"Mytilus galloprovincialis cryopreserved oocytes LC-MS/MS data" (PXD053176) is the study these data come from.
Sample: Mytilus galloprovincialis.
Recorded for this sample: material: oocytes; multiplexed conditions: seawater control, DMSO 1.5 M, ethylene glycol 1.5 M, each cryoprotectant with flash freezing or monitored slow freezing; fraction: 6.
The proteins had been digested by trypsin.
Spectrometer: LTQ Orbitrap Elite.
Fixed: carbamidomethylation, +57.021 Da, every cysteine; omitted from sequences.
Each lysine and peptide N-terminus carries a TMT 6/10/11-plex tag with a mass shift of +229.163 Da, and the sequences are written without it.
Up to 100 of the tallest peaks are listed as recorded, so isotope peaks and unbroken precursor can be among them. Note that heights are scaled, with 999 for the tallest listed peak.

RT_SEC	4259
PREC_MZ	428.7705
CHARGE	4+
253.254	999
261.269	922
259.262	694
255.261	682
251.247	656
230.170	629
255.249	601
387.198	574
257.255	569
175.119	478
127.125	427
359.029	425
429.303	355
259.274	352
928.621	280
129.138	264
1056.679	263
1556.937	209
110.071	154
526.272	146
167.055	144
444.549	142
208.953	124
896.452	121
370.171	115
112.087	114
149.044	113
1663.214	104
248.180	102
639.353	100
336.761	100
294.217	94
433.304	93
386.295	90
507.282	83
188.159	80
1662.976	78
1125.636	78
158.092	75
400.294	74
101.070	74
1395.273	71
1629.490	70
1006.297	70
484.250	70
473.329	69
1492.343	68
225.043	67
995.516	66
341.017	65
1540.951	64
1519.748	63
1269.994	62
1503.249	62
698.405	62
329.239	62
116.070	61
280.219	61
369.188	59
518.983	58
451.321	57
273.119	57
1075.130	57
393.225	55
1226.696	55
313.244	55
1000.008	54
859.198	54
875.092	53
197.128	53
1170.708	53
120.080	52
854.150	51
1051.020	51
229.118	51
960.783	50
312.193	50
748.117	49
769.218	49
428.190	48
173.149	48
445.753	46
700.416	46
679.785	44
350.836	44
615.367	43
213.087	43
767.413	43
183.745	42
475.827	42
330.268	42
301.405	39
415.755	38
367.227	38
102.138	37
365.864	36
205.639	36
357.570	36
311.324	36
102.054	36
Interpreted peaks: 175.12: y1 | 387.20: y3 | 1125.64: y9 | 294.22: b1(2+) | 400.29: b3(2+) | 928.62: b4 | 1056.68: b5 | 158.09: y1-17 | 273.12: y2-17 | 369.19: y3-18 | 370.17: y3-17 | 526.27: y4-17 | 639.35: y5-17 | 767.41: y6-17 | 896.45: y7-17 | 101.07: imm Q | 102.05: imm E | 112.09: imm R-17 | 230.17: cleaved tag | 127.13: tag reporter | 129.14: tag reporter
Likeliest peptide: KIVEQIRPDR, probability 0.99
Formula: C70[13C]8H136N20[15N]2O20
Monoisotopic mass: 1711.0510 Da
Precursor mass error: +1.1 ppm
Intensity explained: 28%
Cleavages seen: 6 of 9
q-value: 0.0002
Neutral mass: 1711.053 Da
Order not fixed by the main ion series: I2-V3, I6-R7, P8-D9